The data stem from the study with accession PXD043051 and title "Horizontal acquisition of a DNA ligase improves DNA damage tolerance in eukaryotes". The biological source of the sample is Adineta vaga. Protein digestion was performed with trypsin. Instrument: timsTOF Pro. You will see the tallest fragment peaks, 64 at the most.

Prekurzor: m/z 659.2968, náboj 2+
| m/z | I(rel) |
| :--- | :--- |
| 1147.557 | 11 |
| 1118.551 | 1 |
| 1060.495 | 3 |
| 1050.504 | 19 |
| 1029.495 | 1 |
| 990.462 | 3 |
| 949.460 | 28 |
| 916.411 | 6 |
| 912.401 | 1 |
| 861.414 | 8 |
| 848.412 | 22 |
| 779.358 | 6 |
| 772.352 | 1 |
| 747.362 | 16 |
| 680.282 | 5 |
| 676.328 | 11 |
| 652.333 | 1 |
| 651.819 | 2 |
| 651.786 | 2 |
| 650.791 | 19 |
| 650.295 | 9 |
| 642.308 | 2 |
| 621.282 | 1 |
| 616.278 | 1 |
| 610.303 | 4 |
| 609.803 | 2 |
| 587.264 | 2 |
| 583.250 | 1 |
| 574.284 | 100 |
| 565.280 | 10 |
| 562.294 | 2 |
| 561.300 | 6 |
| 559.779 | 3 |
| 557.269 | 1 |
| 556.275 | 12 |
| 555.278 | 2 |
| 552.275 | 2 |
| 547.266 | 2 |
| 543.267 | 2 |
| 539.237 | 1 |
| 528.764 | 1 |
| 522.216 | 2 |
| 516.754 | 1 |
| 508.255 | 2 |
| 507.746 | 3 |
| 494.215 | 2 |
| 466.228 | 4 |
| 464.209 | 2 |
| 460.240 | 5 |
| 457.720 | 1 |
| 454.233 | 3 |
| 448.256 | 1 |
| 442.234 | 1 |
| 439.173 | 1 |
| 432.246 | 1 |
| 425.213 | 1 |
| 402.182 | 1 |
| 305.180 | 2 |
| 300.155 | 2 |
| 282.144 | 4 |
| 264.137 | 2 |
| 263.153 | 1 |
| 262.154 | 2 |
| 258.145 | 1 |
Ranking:
1. QC[+57.0215]IHVTDSDSR, probability 0.90
Precursor mass error: +0.9 ppm; Matched intensity: 15%; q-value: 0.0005; Residues the ladder does not order: Q1-C2, T6-D7, S8-D9, S10-R11
Marked peaks: 262.154 = y2 | 402.182 = b3 | 464.209 = y4 | 522.216 = b4-NH3 | 539.237 = b4 | 621.282 = b5-NH3 | 650.295 = p-H2O^2 | 650.791 = p-NH3^2 | 680.282 = y6 | 779.358 = y7 | 916.411 = y8 | 1029.495 = y9